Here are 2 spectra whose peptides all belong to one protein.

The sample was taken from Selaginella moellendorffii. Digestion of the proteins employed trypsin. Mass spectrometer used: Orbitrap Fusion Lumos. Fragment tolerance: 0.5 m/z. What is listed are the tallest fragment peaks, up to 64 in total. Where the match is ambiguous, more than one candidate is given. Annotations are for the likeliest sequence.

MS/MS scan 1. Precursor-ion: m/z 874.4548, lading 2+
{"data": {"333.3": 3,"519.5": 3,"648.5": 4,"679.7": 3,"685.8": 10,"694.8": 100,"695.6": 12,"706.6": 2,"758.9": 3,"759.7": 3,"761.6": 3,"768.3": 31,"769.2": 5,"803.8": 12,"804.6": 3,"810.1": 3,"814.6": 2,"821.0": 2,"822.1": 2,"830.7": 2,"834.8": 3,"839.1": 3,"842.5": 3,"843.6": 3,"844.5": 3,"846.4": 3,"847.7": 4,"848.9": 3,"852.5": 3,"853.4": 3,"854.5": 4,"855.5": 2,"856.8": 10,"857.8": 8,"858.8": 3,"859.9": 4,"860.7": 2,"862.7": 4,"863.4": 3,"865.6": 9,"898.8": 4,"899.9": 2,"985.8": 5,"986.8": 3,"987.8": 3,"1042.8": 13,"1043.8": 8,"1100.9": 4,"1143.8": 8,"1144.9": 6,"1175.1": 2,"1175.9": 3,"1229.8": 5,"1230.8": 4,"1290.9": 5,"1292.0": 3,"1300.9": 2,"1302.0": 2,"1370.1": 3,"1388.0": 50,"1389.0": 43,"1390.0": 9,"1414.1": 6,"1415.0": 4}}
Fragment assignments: y5 (519.5) | y6 (648.5) | y7 (761.6) | y8 (898.8) | y9 (985.8) | y10 (1042.8) | y11 (1143.8) | y12 (1290.9) | y13 (1388.0) | y13++ (694.8) | y14++ (768.3) | y15++ (803.8) | y16++ (839.1) | b7 (706.6) | b11 (1100.9) | b12 (1229.8) | b13 (1300.9) | b14 (1414.1) | y13-H2O++ (685.8) | a4 (333.3) | parent-H2O++ (865.6) | y8 M+1 (899.9) | y9 M+1 (986.8) | y10 M+1 (1043.8) | y11 M+1 (1144.9) | b12 M+1 (1230.8) | y12 M+1 (1292.0) | b13 M+1 (1302.0) | y13 M+1 (1389.0) | b14 M+1 (1415.0)
Sequences that fit: {"AAAFPFTGSHIEALTSK": "secure"}

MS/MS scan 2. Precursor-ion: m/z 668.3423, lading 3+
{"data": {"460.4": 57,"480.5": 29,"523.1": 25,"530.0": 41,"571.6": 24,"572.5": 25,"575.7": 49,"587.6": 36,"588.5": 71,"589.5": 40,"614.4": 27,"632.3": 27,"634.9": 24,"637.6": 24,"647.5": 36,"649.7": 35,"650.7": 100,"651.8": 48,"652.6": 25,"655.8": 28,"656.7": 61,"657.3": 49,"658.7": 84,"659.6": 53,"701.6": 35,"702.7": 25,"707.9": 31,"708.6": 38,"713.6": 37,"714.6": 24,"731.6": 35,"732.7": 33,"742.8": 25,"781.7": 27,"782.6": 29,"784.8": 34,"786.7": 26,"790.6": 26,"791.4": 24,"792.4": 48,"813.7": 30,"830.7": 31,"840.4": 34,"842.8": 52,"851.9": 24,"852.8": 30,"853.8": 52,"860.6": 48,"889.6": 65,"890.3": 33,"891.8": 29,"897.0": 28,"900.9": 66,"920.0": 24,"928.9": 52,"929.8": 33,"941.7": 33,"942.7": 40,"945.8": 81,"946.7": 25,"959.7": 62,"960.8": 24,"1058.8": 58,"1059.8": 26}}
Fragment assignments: y4 (460.4) | y5 (588.5) | y6 (701.6) | y7 (830.7) | y8 (945.8) | y9++ (523.1) | y10++ (572.5) | y14++ (786.7) | b7 (731.6) | b8 (860.6) | b9 (959.7) | b9++ (480.5) | b10 (1058.8) | b10++ (530.0) | b11++ (587.6) | b13++ (708.6) | b16++ (900.9) | b16-H2O++ (891.8) | y8 M+1 (946.7) | b9 M+1 (960.8) | b10 M+1 (1059.8)
Sequences that fit: {"QTMASLVEVVDELQQQGK": "secure"}

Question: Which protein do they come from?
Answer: protein-disulfide reductase (SELMODRAFT_440252, D8RAI0).

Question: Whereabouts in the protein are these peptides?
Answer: QTMASLVEVVDELQQQGK (46-63), AAAFPFTGSHIEALTSK (483-499).

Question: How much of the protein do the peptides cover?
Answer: 35 out of 596 residues (6%).